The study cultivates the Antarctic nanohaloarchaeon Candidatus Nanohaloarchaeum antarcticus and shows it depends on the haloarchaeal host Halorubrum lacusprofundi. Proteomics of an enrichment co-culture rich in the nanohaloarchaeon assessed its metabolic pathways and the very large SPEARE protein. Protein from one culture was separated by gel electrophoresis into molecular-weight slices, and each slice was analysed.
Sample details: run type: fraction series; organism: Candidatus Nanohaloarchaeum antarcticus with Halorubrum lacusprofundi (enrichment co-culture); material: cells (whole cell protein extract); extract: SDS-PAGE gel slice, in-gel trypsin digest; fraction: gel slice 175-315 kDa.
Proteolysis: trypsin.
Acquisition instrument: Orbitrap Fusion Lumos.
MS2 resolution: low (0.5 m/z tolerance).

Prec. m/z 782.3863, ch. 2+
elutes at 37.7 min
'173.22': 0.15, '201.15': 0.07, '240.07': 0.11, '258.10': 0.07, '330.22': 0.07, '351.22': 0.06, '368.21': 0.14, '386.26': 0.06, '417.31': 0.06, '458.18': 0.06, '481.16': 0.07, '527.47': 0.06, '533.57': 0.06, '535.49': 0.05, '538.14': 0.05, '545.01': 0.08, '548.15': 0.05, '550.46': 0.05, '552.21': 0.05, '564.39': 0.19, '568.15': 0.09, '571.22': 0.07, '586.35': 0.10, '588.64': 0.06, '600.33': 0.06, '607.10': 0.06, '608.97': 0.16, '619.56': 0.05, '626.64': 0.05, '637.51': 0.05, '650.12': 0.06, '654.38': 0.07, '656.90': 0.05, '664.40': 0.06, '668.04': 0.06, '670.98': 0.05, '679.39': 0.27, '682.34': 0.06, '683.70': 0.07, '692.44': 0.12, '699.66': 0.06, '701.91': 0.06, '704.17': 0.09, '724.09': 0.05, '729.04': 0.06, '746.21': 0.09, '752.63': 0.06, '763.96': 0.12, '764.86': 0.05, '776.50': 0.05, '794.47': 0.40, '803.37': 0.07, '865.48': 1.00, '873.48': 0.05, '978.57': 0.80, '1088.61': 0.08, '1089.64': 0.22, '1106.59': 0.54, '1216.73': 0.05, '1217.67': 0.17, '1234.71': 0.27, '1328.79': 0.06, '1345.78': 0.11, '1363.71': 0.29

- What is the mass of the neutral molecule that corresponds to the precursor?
  The calculation (m/z − 1.00728) × 2 returns 1562.758 Da.

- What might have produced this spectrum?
  1. SIEQQLADDFIER | 99%

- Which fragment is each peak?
  417.31: y3, 564.39: y4, 679.39: y5, 794.47: y6, 865.48: y7, 978.57: y8, 1106.59: y9, 1234.71: y10, 1363.71: y11, 201.15: b2, 330.22: b3, 458.18: b4, 586.35: b5, 776.50: y6-H2O, 1088.61: y9-H2O, 1089.64: y9-NH3, 1216.73: y10-H2O, 1217.67: y10-NH3, 608.97: y10-H2O²⁺, 1345.78: y11-H2O, 173.22: a2

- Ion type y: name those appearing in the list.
  y3, y4, y5, y6, y7, y8, y9, y10 and y11.

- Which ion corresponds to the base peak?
  Ion: y7. m/z: 865.48. Corresponds to the last 7 residues (ADDFIER), charge 1+.

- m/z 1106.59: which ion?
  At m/z 1106.59 the ion is y9, which denotes the last 9 residues (QLADDFIER), charge 1+.